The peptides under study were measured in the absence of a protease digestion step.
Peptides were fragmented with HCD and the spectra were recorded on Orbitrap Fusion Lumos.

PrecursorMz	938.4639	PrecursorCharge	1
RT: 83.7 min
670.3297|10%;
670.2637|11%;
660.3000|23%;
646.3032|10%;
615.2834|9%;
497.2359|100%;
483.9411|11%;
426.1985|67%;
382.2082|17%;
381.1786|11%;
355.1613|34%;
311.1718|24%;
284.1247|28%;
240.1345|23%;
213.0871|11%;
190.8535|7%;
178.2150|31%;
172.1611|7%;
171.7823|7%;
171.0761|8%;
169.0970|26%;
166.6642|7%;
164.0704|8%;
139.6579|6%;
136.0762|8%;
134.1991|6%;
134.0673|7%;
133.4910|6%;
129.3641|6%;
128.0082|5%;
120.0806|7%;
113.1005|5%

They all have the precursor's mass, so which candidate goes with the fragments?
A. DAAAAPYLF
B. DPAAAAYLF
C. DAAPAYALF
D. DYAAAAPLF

Best fit: B
The b and y ions that match come to 2 for A, 6 for B, 3 for C and 1 for D.

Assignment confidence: 99%
Explained peaks: [(120.0806, "Imm-F"), (136.0762, "Imm-Y"), (169.0970, "internal-PA"), (213.0871, "b2+"), (240.1345, "internal-PAA"), (284.1247, "b3+"), (311.1718, "internal-PAAA"), (355.1613, "b4+"), (382.2082, "internal-PAAAA"), (426.1985, "b5+"), (497.2359, "b6+"), (660.3000, "b7+")]